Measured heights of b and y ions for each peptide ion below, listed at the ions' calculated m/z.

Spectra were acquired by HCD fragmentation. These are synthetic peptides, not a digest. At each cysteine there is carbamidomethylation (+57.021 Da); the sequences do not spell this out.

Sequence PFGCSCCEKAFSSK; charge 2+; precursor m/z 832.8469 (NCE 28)
{147.113, 7} <y1>
{234.145, 20} <y2>
{245.128, 24} <b2>
{302.150, 13} <b3>
{321.177, 39} <y3>
{462.181, 15} <b4>
{468.245, 24} <y4>
{539.282, 27} <y5>
{549.213, 4} <b5>
{558.744, 2} <y9++>
{599.228, 4} <b10++>
{667.377, 15} <y6>
{672.762, 3} <b11++>
{682.276, 9} <y11++>
{709.243, 4} <b6>
{710.786, 100} <y12++>
{716.278, 6} <b12++>
{759.794, 6} <b13++>
{784.321, 67} <y13++>
{796.420, 6} <y7>
{869.274, 4} <b7>
{956.451, 11} <y8>
{998.316, 12} <b8>
{1116.481, 11} <y9>
{1126.411, 14} <b9>
{1197.449, 13} <b10>
{1203.513, 28} <y10>
{1344.517, 21} <b11>
{1363.544, 10} <y11>
{1420.565, 43} <y12>
{1431.549, 8} <b12>
{1518.581, 2} <b13>
{1567.634, 9} <y13>

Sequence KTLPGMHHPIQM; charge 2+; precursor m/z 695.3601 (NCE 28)
{230.150, 8} <b2>
{278.117, 31} <y2>
{343.234, 30} <b3>
{391.201, 3} <y3>
{451.737, 10} <b8++>
{488.254, 44} <y4>
{524.247, 16} <y9++>
{556.805, 25} <b10++>
{580.789, 18} <y10++>
{620.835, 45} <b11++>
{625.313, 14} <y5>
{631.313, 5} <y11++>
{762.372, 10} <y6>
{765.408, 11} <b7>
{902.466, 42} <b8>
{950.434, 8} <y8>
{1047.486, 100} <y9>
{1112.603, 22} <b10>
{1160.570, 13} <y10>
{1261.618, 12} <y11>

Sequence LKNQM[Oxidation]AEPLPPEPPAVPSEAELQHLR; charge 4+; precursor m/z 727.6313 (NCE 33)
{175.119, 11} <y1>
{213.135, 1} <y3++>
{242.186, 5} <b2>
{288.203, 8} <y2>
{333.706, 4} <y5++>
{356.229, 2} <b3>
{398.227, 2} <y6++>
{416.205, 4} <b7++>
{425.262, 15} <y3>
{433.746, 6} <y7++>
{464.731, 7} <b8++>
{482.928, 4} <y13+++>
{484.288, 2} <b4>
{498.267, 2} <y8++>
{515.279, 14} <y14+++>
{541.783, 3} <y9++>
{553.320, 18} <y4>
{569.800, 1} <b10++>
{590.309, 47} <y10++>
{590.644, 1} <y16+++>
{622.995, 28} <y17+++>
{631.323, 3} <b5>
{639.844, 4} <y11++>
{666.405, 22} <y5>
{675.362, 1} <y12++>
{702.360, 5} <b6>
{723.889, 7} <y13++>
{772.415, 100} <y14++>
{795.447, 17} <y6>
{831.403, 19} <b7>
{866.484, 20} <y7>
{885.463, 5} <y16++>
{928.456, 6} <b8>
{933.989, 38} <y17++>
{995.527, 8} <y8>
{1041.540, 30} <b9>
{1082.559, 13} <y9>
{1179.612, 68} <y10>
{1278.680, 4} <y11>
{1349.717, 2} <y12>
{1364.688, 2} <b12>
{1446.770, 7} <y13>
{1543.823, 4} <y14>